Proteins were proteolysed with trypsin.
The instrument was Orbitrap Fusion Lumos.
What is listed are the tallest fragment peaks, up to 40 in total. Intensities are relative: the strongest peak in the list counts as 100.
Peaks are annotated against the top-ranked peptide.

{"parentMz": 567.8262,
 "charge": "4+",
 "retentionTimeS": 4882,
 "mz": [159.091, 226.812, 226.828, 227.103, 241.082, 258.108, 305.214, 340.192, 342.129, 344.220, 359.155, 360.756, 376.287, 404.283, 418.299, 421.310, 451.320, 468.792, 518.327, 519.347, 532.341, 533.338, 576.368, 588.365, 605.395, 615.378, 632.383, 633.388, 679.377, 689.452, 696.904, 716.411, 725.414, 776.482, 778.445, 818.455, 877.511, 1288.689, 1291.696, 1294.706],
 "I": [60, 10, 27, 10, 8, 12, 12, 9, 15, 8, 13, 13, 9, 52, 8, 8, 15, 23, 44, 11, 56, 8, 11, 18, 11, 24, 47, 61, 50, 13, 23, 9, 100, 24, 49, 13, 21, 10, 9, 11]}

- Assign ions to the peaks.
    451.320 y1 +K[+304.2071]
  360.756 y3++ +IR
  468.792 y5++ +SE
  518.327 y6++ +V
  632.383 y8++ +EV
  696.904 y9++ +E
  725.414 y10++ +G
  818.455 y11++ +W
  404.283 b1 +[+304.2071]-V
  532.341 b2 +Q
  633.388 b3 +T
  716.411 y10-H2O++
  615.378 b3-H2O
  376.287 a1
  605.395 a3
  159.091 imm(W)
  305.214 intact tag

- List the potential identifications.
  [+304.2071]-VQTWGEEVVSEIRK[+304.2071], probability 99%

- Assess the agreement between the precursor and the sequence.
  Referenced to the computed m/z of 567.8265, the error is -0.6 ppm.

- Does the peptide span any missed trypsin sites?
  1, namely after R13.

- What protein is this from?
  Protein translocase subunit SecE (secE, Q6MJ01), residues 69 to 82.

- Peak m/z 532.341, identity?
  The annotation at m/z 532.341 is b2, which stands for the first 2 residues (VQ), charge 1+.